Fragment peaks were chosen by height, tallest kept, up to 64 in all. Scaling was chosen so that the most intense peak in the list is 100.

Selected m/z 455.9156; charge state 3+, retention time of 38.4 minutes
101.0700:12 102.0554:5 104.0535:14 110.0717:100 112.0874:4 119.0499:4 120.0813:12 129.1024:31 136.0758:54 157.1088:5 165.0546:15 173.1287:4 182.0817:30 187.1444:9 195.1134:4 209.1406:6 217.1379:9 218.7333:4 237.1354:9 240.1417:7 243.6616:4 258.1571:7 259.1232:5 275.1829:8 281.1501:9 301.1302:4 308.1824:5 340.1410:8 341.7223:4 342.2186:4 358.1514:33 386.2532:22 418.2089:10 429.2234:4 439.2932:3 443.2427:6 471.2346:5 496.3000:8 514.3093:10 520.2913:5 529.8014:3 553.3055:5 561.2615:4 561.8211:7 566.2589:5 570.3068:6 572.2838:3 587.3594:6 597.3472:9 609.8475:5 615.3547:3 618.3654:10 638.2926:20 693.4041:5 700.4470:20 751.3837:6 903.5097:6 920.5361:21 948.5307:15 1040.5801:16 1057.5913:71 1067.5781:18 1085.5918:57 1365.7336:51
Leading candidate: RTKQTLGYHVY
Estimated confidence: high, 99%
Modified residues: none
Molecular formula: C62H96N18O17
Share of listed intensity explained: 70%
Bonds covered: 8 of 10
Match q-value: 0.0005
Precursor neutral mass: 1364.725 Da
Order not shown by the fragments: R1-T2, G7-Y8
Peak assignments: 182.0817 (y1) | 281.1501 (y2) | 418.2089 (y3) | 638.2926 (y5) | 751.3837 (y6) | 258.1571 (b2) | 386.2532 (b3) | 514.3093 (b4) | 615.3547 (b5) | 308.1824 (b5++) | 948.5307 (b8) | 1085.5918 (b9) | 240.1417 (b2-H2O) | 496.3000 (b4-H2O) | 597.3472 (b5-H2O) | 1067.5781 (b9-H2O) | 587.3594 (a5) | 920.5361 (a8) | 1057.5913 (a9) | 1365.7336 (precursor) | 209.1406 (internal HV-CO) | 237.1354 (internal HV) | 301.1302 (internal YH) | 358.1514 (internal GYH) | 471.2346 (internal LGYH) | 101.0700 (imm. Q) | 110.0717 (imm. H) | 112.0874 (imm. R-NH3) | 136.0758 (imm. Y)

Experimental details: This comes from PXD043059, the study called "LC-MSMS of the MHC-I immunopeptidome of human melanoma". The sample comes from Homo sapiens. Sample conditions: extract: MHC class I immunoprecipitated peptides. A protease was not used on the sample before the peptides were measured. The instrument was orbitrap.